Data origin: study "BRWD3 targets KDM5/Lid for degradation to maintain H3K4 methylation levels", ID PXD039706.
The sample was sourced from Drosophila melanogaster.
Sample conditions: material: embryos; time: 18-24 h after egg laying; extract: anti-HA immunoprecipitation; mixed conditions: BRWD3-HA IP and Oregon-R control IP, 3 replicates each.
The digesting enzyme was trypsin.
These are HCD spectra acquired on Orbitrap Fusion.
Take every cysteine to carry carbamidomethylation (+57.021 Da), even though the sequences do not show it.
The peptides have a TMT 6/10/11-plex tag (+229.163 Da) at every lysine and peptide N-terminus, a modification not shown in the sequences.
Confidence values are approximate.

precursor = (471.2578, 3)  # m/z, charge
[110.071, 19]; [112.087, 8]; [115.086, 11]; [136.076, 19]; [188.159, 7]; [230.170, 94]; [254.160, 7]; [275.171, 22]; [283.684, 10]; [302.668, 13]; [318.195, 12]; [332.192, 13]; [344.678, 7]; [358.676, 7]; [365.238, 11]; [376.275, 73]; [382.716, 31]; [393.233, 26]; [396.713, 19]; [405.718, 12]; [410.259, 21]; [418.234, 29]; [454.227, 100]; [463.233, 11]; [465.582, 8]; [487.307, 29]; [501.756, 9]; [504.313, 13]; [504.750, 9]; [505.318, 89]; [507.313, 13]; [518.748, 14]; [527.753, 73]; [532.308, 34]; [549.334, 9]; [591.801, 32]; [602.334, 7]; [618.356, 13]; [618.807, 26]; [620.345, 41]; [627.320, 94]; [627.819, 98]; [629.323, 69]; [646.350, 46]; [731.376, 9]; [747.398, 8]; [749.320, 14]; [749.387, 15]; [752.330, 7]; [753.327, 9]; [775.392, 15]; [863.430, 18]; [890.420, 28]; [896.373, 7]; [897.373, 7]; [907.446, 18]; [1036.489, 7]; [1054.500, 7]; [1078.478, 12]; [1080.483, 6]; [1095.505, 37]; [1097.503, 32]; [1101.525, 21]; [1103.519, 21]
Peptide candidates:
1. YRNEDEK (confidence 0.99)
Modifications: only the fixed ones | Explained intensity: 49% | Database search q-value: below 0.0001 | Source protein: Heat shock 70 kDa protein cognate 4 (Hsc70-4, P11147) | Position in protein: 525-531 | Measured neutral mass: 1410.752 Da | Residues whose order the peaks leave open: none
Assignments: 112.09 -> R-NH3 immonium, 136.08 -> Y immonium, 230.17 -> intact tag, 275.17 -> b2²⁺, 332.19 -> b3²⁺, 365.24 -> a1, 376.28 -> y1, 393.23 -> b1, 396.71 -> b4²⁺, 454.23 -> b5²⁺, 465.58 -> precursor-NH3³⁺, 487.31 -> y2-H2O, 501.76 -> y6-NH3²⁺, 505.32 -> y2, 518.75 -> b6²⁺, 532.31 -> b2-NH3, 549.33 -> b2, 602.33 -> y3-H2O, 620.35 -> y3, 646.35 -> b3-NH3, 731.38 -> y4-H2O, 749.39 -> y4, 775.39 -> b4-NH3, 863.43 -> y5, 890.42 -> b5-NH3, 907.45 -> b5, 1036.49 -> b6